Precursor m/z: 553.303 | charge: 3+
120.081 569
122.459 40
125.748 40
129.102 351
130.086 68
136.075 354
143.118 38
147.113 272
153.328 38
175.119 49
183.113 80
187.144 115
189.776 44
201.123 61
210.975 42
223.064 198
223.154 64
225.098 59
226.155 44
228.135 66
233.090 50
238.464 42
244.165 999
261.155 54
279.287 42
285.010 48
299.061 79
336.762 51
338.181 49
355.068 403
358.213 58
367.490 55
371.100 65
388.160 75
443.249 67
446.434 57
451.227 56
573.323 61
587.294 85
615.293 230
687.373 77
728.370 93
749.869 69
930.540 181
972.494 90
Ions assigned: y2 244.165, Imm-F 120.081, Imm-Y 136.075, y1-H2O 129.102, y1 147.113, b5 615.293, y8 930.540, b6 728.370, b8 972.494, a5 587.294, internal-PFITID 687.373, internal-YSH 388.160, y1-NH3 130.086, internal-ITID 443.249, b2 228.135, y5 573.323, internal-SH 225.098, internal-LPF 358.213, internal-SHL 338.181, y2-H2O 226.155
Putative peptide: INYSHLPFITIDPK - medium, 65%; INYSHIPFITIDPK - very low, 30%
The sequence fits with Ile and with Leu.
Precursor neutral mass: 1656.887 Da

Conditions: The sample: organism: Helicobacter pylori. Protein digestion was performed with trypsin.